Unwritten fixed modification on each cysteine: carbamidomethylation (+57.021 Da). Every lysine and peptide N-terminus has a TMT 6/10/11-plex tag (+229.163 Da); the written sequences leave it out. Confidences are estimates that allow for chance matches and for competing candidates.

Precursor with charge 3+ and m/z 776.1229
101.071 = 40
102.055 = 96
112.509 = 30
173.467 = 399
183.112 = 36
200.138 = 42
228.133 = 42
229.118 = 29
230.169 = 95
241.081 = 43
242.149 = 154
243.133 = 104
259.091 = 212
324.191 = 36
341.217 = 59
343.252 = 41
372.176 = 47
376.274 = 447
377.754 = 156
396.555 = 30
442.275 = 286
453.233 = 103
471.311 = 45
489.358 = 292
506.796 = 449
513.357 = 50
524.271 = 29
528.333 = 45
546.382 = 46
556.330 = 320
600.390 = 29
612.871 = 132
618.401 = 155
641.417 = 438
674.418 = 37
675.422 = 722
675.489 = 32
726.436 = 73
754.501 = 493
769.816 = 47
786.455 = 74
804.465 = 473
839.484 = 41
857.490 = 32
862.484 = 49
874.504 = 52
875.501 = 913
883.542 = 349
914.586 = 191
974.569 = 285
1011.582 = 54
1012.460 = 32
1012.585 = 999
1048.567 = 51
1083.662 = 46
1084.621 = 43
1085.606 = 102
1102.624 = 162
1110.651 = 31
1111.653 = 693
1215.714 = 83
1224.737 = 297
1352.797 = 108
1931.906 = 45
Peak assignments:
  101.071 imm. Q
  102.055 imm. E
  200.138 QV-28 internal
  228.133 QV internal
  229.118 EV internal
  230.169 intact tag
  241.081 EE-18 internal
  242.149 IQ internal
  243.133 IE internal
  259.091 EE internal
  341.217 VIQ internal
  343.252 b1
  372.176 IEE internal
  376.274 y1
  471.311 b3
  489.358 y2
  528.333 b4
  600.390 y3-18
  618.401 y3
  641.417 b5
  675.422 y4
  754.501 b6
  786.455 y5-18
  804.465 y5
  857.490 y6-18
  875.501 y6
  883.542 b7
  974.569 y7
  1012.585 b8
  1083.662 a9
  1084.621 y8-18
  1085.606 y8-17
  1102.624 y8
  1111.653 b9
  1215.714 y9
  1224.737 b10
  1352.797 b11
Hits: {"IGAGLIEEVIQVAEGELK": 0.99}
Molecular formula: C99[13C]8H182N22[15N]2O32
Calculated mass: 2325.3561 Da
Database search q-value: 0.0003

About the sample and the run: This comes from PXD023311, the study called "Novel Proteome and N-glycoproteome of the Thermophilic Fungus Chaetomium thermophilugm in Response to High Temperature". Source species: Thermochaetoides thermophila. The sample: strain: CGMCC 3.17990; material: mycelium; medium: CCM medium; time: 3 days growth; temperature: 30, 50 and 55 °C mixed in one TMT set; fraction: 1. Peptides were generated by digestion with trypsin. Instrument = Q Exactive Plus; fragmentation = HCD.